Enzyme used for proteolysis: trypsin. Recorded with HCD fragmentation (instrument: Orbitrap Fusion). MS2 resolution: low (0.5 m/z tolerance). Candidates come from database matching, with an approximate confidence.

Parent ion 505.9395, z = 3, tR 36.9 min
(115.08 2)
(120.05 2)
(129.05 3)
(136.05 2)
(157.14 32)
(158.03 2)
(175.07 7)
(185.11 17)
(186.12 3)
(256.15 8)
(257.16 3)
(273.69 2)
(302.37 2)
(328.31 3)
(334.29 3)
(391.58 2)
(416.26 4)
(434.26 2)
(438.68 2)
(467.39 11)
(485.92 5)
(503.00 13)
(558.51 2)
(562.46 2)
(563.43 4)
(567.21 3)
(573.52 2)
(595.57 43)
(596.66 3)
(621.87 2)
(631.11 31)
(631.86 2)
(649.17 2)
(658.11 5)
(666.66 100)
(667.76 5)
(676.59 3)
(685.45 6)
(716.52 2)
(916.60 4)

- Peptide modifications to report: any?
  No modification to report.

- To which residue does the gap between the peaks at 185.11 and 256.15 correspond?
  The residue mass of alanine (A) is 71.04, which matches the gap of 71.04.

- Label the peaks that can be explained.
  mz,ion
175.07,y1 +R
467.39,y8++
595.57,y11++ +GQA
631.11,y12++ +A
666.66,y13++ +A
185.11,b2 +AI
256.15,b3 +A
157.14,a2
503.00,y9++ or y4
120.05,imm F

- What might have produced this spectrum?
  AIAAGQAPFVSRGDR
Confidence: 0.99
Alternative assignments: none in contention

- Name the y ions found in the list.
  y1, y8, y11, y12 and y13.

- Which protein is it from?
  Molybdate or tungstate transport (modB, A0A2N9AQE1), residues 132 to 146; the same sequence is also encoded elsewhere (other genes: 2).

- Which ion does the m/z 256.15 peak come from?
  Ion: b3. m/z: 256.15. Corresponds to the first 3 residues (AIA), charge 1+.

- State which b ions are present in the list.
  b2 and b3.